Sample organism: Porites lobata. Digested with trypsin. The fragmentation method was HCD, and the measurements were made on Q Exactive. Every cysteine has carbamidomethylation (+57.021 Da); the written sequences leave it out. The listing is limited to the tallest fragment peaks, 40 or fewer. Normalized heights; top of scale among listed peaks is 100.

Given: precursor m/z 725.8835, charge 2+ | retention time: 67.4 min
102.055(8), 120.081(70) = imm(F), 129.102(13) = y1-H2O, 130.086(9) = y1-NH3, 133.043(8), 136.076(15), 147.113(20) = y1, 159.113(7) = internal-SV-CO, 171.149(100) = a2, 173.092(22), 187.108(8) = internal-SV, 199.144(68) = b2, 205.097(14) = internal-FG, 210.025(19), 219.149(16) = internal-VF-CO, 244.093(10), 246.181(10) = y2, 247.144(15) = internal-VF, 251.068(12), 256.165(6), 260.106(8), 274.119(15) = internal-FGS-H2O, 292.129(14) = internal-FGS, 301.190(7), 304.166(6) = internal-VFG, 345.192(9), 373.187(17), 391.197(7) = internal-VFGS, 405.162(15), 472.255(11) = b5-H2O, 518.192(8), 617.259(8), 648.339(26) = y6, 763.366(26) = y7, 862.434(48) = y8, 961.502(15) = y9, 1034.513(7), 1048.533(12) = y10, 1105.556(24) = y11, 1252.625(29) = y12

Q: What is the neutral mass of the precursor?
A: 1449.752 Da, where the mass equals 2 times (m/z − 1.00728).

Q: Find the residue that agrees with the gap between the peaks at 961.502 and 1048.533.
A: The gap comes to 87.031. The residue that fits is serine (S), residue mass 87.032.

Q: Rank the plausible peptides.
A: VVFGSVVDGMDVVK
How sure: 0.99